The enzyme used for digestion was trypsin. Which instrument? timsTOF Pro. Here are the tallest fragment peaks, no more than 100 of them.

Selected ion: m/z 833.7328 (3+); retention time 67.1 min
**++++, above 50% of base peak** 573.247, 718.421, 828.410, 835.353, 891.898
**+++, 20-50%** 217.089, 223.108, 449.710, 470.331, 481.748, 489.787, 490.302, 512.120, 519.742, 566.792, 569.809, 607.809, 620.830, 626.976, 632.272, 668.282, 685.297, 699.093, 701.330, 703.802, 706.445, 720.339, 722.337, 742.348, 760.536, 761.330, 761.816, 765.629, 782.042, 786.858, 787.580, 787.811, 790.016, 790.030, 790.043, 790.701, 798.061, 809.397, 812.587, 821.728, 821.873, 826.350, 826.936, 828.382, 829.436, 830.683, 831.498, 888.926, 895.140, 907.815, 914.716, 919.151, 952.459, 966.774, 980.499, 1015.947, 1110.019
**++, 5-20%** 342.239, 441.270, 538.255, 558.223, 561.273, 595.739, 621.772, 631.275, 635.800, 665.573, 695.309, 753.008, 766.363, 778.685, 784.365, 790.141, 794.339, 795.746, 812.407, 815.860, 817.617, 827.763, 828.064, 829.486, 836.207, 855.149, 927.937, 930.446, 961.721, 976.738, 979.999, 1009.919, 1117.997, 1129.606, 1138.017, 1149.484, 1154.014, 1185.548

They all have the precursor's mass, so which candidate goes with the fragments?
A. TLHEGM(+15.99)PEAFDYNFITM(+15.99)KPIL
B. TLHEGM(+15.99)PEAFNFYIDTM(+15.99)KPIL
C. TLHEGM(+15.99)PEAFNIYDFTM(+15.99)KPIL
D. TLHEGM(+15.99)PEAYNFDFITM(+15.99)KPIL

D
Ion matches (b and y): 8 for A, 5 for B, 6 for C and 11 for D.

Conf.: 0.99
Fragment matches: 718.421 -> y6; 573.247 -> b10^2; 620.830 -> y10^2; 470.331 -> y4; 489.787 -> y8^2; 761.330 -> b13^2; 831.498 -> y7; 685.297 -> b6; 826.350 -> b14-NH3^2; 703.802 -> b12^2; 342.239 -> y3; 538.255 -> b5; 828.064 -> p-NH3^3